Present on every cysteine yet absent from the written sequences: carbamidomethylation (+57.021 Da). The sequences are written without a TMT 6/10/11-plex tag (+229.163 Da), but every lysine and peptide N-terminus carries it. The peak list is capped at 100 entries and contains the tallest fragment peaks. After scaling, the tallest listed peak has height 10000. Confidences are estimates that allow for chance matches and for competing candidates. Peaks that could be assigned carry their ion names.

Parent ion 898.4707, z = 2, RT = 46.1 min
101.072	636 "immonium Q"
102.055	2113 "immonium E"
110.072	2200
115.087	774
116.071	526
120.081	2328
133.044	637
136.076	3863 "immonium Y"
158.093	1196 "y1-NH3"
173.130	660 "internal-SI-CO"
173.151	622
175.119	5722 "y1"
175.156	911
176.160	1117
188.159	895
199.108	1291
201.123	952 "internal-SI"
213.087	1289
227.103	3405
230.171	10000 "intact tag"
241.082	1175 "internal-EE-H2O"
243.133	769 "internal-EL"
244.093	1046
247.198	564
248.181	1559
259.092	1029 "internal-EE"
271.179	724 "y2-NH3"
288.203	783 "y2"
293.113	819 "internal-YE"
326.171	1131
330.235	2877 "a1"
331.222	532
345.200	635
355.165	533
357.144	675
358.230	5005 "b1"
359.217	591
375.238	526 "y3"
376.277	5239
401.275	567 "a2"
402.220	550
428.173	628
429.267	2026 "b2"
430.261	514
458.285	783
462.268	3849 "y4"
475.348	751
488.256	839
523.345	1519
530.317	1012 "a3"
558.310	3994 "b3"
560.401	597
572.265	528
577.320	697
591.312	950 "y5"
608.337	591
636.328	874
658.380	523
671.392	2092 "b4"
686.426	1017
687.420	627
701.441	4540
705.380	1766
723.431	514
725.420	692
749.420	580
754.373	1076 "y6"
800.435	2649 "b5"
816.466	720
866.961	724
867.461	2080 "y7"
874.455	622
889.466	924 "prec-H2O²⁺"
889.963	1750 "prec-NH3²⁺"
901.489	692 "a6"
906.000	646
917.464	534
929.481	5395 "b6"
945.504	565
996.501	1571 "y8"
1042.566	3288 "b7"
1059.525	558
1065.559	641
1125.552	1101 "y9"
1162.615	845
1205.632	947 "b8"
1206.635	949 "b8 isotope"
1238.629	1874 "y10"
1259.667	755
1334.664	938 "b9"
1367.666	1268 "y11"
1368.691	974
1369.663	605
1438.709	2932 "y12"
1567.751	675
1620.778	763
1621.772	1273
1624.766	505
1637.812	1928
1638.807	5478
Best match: QAELEEIYESSIR 99%
Chemical formula: C75[13C]4H127N18[15N]O28; Cleavages seen: 12 of 12; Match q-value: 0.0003; Protein's organism: Homo sapiens; Measured neutral mass: 1794.927 Da

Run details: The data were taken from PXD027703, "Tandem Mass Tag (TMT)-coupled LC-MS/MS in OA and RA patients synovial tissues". The analysed material came from Homo sapiens. Sample conditions: run type: fraction series; material: synovial tissue; mixed groups: rheumatoid arthritis pools and osteoarthritis pools; extract: high pH reversed-phase peptide fraction. The proteins underwent trypsin digestion. Instrument and fragmentation method: Q Exactive, HCD.